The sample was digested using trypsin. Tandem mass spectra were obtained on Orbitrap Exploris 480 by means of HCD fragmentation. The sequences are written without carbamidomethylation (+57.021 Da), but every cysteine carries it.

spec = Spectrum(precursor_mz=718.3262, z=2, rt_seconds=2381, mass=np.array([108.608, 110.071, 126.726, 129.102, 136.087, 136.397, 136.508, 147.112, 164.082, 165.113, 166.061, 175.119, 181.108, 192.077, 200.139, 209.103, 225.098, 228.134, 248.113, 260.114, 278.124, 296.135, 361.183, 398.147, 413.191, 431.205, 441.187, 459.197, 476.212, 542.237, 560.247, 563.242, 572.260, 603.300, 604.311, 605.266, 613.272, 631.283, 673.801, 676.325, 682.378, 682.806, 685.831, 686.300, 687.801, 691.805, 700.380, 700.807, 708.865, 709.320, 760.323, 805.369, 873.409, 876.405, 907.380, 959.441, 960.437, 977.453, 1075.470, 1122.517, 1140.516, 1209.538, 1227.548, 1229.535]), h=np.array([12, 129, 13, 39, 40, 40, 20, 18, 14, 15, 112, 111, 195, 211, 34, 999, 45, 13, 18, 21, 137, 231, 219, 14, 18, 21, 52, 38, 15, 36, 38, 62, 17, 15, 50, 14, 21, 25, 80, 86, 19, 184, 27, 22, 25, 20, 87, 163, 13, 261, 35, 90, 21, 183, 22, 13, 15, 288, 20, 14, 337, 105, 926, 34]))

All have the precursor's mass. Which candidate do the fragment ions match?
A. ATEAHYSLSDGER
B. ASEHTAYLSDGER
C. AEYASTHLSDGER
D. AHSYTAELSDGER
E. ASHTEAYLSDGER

D fits best.

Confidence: almost certain, 99%
Interpreted peaks:
b2 209.103
y11 1227.548
y10 1140.516
y9 977.453
precursor-H2O++ 709.320
b3 296.135
y3 361.183
a2 181.108
y12++ 682.806
y8 876.405
b3-H2O 278.124
imm. H 110.071
y1 175.119
y11-H2O 1209.538
y7 805.369
y6 676.325
y12-H2O++ 673.801
y5 563.242
b4-H2O 441.187
internal HS 225.098
b5 560.247
b4 459.197
b5-H2O 542.237
b7 760.323
b6 631.283
b8 873.409
a4 431.205
b6-H2O 613.272
b10 1075.470
y4 476.212
b9 960.437
y9-H2O 959.441